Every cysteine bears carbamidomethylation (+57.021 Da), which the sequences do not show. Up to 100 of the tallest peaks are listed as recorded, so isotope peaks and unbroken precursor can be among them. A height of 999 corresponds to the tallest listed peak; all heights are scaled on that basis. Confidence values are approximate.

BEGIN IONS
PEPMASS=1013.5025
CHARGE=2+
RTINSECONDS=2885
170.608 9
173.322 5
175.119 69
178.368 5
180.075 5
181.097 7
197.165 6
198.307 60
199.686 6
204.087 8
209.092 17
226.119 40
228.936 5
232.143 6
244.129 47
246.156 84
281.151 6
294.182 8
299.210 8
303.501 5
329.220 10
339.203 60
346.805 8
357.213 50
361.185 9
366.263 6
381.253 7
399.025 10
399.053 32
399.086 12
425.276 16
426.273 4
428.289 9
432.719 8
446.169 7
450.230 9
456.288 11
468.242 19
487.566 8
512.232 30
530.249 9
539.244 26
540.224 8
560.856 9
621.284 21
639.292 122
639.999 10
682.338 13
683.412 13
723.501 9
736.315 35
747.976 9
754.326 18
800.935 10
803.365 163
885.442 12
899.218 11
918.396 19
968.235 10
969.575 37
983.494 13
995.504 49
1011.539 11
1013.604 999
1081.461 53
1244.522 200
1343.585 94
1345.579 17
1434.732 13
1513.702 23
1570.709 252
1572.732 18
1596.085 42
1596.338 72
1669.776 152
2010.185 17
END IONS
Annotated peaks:
175.119 y1 +R
246.156 y2 +A
361.185 y3 +D
803.365 y7
918.396 y8 +D
1081.461 y9 +Y
1244.522 y10 +Y
1343.585 y11 +V
1513.702 y13 +GL
1570.709 y14 +G
1669.776 y15 +V
244.129 b2 +DK
357.213 b3 +L
456.288 b4 +V
683.412 b7 +GGL
226.119 b2-H2O
339.203 b3-H2O
329.220 a3
428.289 a4
Top candidate: DKLVGGLVYYDGQQEDAR
Probability correct: 0.99
PTMs: none | Elemental formula: C88H136N24O31 | Bond coverage: 12 of 17 | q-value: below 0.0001 | Measured neutral mass: 2024.990 Da

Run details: Sample from Schistosoma mansoni. Experimental condition: material: esophageal fragment; time: adult, 45 days after mouse infection. Digestion was done with trypsin.